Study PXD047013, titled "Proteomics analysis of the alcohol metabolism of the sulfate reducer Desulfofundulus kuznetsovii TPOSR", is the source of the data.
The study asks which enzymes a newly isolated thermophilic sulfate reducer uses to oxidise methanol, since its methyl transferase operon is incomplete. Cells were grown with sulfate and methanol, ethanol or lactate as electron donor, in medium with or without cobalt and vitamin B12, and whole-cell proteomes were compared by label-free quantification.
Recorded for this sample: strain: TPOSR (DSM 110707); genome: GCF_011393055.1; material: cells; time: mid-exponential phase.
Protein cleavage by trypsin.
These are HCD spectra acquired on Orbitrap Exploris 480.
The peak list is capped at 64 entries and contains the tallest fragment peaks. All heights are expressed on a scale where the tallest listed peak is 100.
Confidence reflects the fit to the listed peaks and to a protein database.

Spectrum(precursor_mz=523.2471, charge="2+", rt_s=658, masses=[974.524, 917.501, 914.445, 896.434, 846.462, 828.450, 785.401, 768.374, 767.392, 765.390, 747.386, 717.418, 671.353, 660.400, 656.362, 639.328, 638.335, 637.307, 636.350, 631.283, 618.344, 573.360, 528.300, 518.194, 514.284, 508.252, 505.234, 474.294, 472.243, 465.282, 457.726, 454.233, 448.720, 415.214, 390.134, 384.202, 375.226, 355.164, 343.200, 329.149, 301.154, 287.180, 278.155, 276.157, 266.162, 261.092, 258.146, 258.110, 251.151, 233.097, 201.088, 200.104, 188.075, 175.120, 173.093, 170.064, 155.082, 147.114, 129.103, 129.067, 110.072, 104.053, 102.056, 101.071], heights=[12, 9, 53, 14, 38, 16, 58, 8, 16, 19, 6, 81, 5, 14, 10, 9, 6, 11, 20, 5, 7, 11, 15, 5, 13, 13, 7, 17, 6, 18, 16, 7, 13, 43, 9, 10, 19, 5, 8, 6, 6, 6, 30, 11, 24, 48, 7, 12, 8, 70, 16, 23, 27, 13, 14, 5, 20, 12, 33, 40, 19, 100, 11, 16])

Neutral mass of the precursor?
Result 1044.480 Da; calc: (m/z − 1.00728) × 2.

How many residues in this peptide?
The peptide is 8 residues long.

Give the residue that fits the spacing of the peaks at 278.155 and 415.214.
A difference of 137.059 is observed; it matches histidine (H), residue mass 137.059.

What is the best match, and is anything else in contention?
MEEQLHKM [99%]

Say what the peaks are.
101.071 (immonium Q), 102.056 (immonium E), 104.053 (immonium M), 110.072 (immonium H), 233.097 (a2), 251.151 (int(LH)), 258.110 (int(EQ)), 261.092 (b2), 266.162 (int(HK)), 278.155 (y2), 384.202 (y6-H2O^2), 390.134 (b3), 415.214 (y3), 448.720 (b7^2), 457.726 (y7^2), 508.252 (int(EQLH)), 518.194 (b4), 528.300 (y4), 631.283 (b5), 639.328 (y5-NH3), 656.362 (y5), 767.392 (y6-H2O), 768.374 (y6-NH3), 785.401 (y6), 896.434 (b7), 914.445 (y7)